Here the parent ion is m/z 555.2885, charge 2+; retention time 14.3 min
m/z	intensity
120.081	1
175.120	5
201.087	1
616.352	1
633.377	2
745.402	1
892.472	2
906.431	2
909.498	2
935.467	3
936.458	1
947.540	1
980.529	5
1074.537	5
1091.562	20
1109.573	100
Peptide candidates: {"EAFESSRKR": "99%"}
Precursor mass error: -0.1 ppm | Intensity explained: 81% | Bonds covered: 4 of 8 | Protein: Nipped-B-like protein (NIPBL, Q6KC79) | Precursor neutral mass: 1108.562 Da
Interpreted peaks: y1 175.120, y5 633.377, y7 909.498, y8 980.529, b2 201.087, b8 935.467, y5-NH3 616.352, y6-NH3 745.402, y7-NH3 892.472, prec 1109.573, imm F 120.081

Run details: The sample was prepared from Homo sapiens. Sample conditions: extract: MHC class I immunoprecipitated peptides. Protease: none. The experiment used orbitrap as its mass spectrometer.